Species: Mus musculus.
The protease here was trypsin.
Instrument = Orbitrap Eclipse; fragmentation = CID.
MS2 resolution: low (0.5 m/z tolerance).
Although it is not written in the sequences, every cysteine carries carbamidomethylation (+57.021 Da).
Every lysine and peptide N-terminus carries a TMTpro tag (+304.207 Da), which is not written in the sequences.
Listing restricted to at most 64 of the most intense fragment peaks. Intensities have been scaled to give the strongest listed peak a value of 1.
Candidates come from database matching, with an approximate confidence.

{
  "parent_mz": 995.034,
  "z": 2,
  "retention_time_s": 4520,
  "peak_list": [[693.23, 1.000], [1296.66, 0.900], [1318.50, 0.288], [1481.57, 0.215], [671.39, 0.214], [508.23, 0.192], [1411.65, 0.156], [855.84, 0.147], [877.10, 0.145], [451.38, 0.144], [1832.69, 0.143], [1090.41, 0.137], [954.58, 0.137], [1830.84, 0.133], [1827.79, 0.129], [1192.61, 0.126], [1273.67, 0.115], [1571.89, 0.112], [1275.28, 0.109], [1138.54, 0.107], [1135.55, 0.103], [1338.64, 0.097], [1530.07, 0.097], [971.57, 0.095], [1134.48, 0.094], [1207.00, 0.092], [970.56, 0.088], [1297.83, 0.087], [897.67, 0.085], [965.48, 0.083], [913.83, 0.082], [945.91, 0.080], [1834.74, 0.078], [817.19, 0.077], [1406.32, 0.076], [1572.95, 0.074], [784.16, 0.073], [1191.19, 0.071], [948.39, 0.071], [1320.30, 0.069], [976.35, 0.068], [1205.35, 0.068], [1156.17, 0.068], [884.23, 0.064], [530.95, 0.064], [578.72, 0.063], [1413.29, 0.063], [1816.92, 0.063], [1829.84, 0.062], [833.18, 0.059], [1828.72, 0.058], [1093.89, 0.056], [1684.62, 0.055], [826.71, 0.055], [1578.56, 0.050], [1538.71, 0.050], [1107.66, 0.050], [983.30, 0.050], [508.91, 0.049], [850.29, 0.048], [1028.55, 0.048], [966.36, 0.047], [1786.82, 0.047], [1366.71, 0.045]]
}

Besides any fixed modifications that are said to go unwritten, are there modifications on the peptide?
The answer is no.

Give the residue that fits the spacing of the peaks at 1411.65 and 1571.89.
The two peaks differ by 160.24; this matches cysteine (C) with carbamidomethylation, residue mass 160.03.

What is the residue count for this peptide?
Number of residues: 12.

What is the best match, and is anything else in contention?
LCDPSEQALYGK
Confidence: 99%

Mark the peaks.
451.38: y1
508.23: y2
671.39: y3
693.23: b3
877.10: b5
965.48: y6-H2O
966.36: y6-H2O 13C
1134.48: b7
1205.35: b8
1296.66: y9
1297.83: y9 13C
1318.50: b9
1411.65: y10
1481.57: b10
1538.71: b11
1571.89: y11
1572.95: y11 13C